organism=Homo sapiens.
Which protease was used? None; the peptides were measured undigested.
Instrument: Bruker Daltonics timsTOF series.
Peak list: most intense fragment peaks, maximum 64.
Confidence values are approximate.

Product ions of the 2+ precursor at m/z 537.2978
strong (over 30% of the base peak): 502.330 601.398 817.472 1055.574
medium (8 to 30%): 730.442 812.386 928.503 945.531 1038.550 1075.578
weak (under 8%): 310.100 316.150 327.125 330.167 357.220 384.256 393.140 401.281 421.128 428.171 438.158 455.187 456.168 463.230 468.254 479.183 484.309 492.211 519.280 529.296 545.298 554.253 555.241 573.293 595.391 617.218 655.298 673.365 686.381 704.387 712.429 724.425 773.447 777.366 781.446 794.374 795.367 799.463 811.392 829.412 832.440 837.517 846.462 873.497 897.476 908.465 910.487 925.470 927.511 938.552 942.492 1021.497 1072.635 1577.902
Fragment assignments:
* 401.281 = y3
* 502.330 = y4
* 601.398 = y5
* 730.442 = y6
* 817.472 = y7
* 945.531 = y8
* 829.412 = b7
* 942.492 = b8
* 384.256 = y3-NH3
* 712.429 = y6-H2O
* 799.463 = y7-H2O
* 927.511 = y8-H2O
* 928.503 = y8-NH3
* 327.125 = b3-NH3
* 455.187 = b4-H2O
* 456.168 = b4-NH3
* 554.253 = b5-H2O
* 555.241 = b5-NH3
* 655.298 = b6-H2O
* 811.392 = b7-H2O
* 812.386 = b7-NH3
* 925.470 = b8-NH3
* 316.150 = int SEV
* 330.167 = int EVT
* 357.220 = int VTR
ID: QQSEVTRIL
ID confidence: 99%
Mods: none | Precursor error: -6.2 ppm | Explained intensity: 56% | Protein: SH3 domain-binding glutamic acid-rich-like protein 3 (SH3BGRL3, Q9H299) | Species: Homo sapiens | Neutral mass: 1072.581 Da | Order not fixed by the main ion series: none